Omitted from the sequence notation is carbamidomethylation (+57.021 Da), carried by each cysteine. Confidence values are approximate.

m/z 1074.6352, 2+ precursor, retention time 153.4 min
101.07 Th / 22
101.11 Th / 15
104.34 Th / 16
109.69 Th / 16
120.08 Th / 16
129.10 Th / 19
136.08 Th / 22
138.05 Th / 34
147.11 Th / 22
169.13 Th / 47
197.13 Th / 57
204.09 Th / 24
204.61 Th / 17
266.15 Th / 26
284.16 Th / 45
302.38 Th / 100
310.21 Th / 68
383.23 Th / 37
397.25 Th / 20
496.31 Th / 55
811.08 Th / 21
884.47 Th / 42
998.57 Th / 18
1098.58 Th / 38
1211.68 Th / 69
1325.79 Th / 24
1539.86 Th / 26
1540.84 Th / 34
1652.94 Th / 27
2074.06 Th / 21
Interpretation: VSPVIINTIITITSALYTTK
Assignment confidence: 0.90
Competing matches: none found
Modifications: none
Elemental formula: C99H170N22O30
Theoretical neutral mass: 2147.2453 Da
Mass error: +4.9 ppm
Explained intensity: 62%
Bond coverage: 7 of 19
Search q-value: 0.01
Taxon: Mus musculus
Neutral mass: 2147.256 Da
Order not fixed by the main ion series: V1-P3, N7-I9, I10-I12, T13-T19
Marked peaks: 147.11 -> y1 | 884.47 -> y8 | 1211.68 -> y11 | 1539.86 -> y14 | 1652.94 -> y15 | 284.16 -> b3 | 383.23 -> b4 | 496.31 -> b5 | 129.10 -> y1-H2O | 266.15 -> b3-H2O | 169.13 -> internal-PV-CO | 197.13 -> internal-PV | 310.21 -> internal-PVI | 397.25 -> internal-SPVI | 136.08 -> Imm-Y | 1540.84 -> y14 M+1

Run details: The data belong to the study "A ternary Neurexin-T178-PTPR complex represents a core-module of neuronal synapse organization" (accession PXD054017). Species in the dataset: Mus musculus and Rattus norvegicus. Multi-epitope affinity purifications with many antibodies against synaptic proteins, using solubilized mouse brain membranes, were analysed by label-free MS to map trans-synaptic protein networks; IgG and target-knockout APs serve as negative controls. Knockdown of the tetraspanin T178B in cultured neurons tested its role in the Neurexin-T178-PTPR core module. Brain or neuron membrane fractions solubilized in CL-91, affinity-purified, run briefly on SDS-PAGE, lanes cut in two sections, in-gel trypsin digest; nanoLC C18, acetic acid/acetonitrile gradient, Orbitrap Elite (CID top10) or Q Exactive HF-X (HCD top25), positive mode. Sample details: material: brain membrane fraction; treatment: none (input membranes); method: Q Exactive HF-X, HCD top25. Proteolytic enzyme: trypsin. Fragment ions were generated by HCD.